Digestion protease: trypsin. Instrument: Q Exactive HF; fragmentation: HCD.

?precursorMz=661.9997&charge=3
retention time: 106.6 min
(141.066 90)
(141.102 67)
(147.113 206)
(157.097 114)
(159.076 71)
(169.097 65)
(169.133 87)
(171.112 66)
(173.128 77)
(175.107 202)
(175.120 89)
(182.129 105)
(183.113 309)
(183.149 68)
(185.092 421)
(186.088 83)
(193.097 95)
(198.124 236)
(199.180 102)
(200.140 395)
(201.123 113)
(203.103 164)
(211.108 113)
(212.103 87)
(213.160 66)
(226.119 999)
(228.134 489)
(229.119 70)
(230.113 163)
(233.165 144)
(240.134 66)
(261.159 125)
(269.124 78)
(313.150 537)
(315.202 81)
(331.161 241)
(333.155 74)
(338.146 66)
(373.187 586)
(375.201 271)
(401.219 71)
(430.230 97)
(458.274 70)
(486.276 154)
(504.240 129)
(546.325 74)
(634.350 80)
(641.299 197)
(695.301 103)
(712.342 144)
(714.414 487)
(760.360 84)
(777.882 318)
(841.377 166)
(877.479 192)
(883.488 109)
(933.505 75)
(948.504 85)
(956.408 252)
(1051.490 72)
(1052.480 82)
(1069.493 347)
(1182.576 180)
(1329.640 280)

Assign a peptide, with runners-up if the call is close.
TTQVPQFILDEAHENNK (confident, 99%)

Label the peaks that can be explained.
147.113 [y1]; 175.107 [a2]; 185.092 [b2-H2O]; 198.124 [internal PQ-CO]; 200.140 [internal QV-CO]; 201.123 [internal LD-CO]; 203.103 [b2]; 212.103 [internal TQ-H2O]; 226.119 [internal PQ]; 228.134 [internal QV]; 229.119 [internal LD]; 230.113 [internal TQ]; 261.159 [y2]; 313.150 [b3-H2O]; 331.161 [b3]; 338.146 [internal EAH]; 373.187 [internal PQF]; 375.201 [y3]; 430.230 [b4]; 504.240 [y4]; 641.299 [y5]; 712.342 [y6]; 777.882 [y13++]; 841.377 [y7]; 956.408 [y8]; 1051.490 [y9-H2O]; 1069.493 [y9]; 1182.576 [y10]; 1329.640 [y11]

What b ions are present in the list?
b2, b3 and b4.